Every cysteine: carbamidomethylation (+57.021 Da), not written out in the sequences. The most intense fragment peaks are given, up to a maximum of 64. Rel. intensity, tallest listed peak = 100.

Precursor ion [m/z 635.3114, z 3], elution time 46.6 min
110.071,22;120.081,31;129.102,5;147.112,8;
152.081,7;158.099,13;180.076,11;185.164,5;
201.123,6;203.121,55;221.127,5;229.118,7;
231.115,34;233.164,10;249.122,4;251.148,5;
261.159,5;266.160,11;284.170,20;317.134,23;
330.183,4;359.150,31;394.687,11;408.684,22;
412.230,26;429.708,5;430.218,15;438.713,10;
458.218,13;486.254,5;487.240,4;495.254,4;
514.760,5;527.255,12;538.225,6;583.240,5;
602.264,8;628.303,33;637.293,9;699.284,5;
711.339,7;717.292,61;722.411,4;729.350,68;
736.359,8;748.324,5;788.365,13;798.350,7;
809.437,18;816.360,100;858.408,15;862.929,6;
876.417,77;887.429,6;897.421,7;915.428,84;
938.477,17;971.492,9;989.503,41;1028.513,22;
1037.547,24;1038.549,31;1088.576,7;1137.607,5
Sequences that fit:
* (ac)-HHLGDDVVLFTTDGAHK [0.99]
PTMs: acetylation on the N-terminus
Theoretical neutral mass: 1902.9224 Da
Backbone bonds with an ion: 15 of 16
Protein match: Beta-galactosidase (GLB1, P16278)
Residues: 209-225
Organism: Homo sapiens
Measured neutral mass: 1902.912 Da
Order not fixed by the main ion series: G14-A15
Peaks accounted for: 110.071 is immonium H; 120.081 is immonium F; 129.102 is y1-H2O; 147.112 is y1; 152.081 is a1; 180.076 is b1; 221.127 is int(FT-CO); 233.164 is int(LF-CO); 249.122 is int(FT); 251.148 is int(HL); 261.159 is int(LF); 266.160 is y2-H2O; 284.170 is y2; 317.134 is b2; 359.150 is b6(2+); 408.684 is b7(2+); 412.230 is y4; 429.708 is y8-H2O(2+); 430.218 is b3; 438.713 is y8(2+); 458.218 is b8(2+); 486.254 is y9-H2O(2+); 487.240 is b4; 495.254 is y9(2+); 514.760 is b9(2+); 527.255 is y5; 602.264 is b5; 628.303 is y6; 699.284 is b6-H2O; 711.339 is y7-H2O; 717.292 is b6; 729.350 is y7; 788.365 is a7; 798.350 is b7-H2O; 816.360 is b7; 858.408 is y8-H2O; 862.929 is y16(2+); 876.417 is y8; 887.429 is a8; 897.421 is b8-H2O; 915.428 is b8; 971.492 is y9-H2O; 989.503 is y9; 1028.513 is b9; 1088.576 is y10

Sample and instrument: Species sampled: Homo sapiens. The protease here was trypsin. Peptides were fragmented with HCD.